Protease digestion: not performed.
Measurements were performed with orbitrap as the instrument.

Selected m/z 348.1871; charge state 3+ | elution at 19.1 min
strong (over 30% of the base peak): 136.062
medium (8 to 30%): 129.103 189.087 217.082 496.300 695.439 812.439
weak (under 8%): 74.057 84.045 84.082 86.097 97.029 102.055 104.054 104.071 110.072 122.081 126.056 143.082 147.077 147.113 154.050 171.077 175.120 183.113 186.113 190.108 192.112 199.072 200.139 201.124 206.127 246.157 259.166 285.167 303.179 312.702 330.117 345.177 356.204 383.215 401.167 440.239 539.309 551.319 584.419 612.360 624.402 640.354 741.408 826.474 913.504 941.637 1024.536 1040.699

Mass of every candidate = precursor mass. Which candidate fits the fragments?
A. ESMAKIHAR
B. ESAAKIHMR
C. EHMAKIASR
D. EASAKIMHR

Option A: ESMAKIHAR.

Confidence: 0.99
Fragment matches: {"Imm-E-H2O": 84.045, "Imm-K-NH3": 84.082, "Imm-L/I": 86.097, "a1": 102.055, "Imm-M": 104.054, "Imm-H": 110.072, "y1": 175.120, "a2": 189.087, "y3++": 192.112, "b2-H2O": 199.072, "b2": 217.082, "y2": 246.157, "y5++": 312.702, "b3-H2O": 330.117, "y3": 383.215, "y4": 496.300, "y5": 624.402, "y6": 695.439, "y7": 826.474, "y8": 913.504}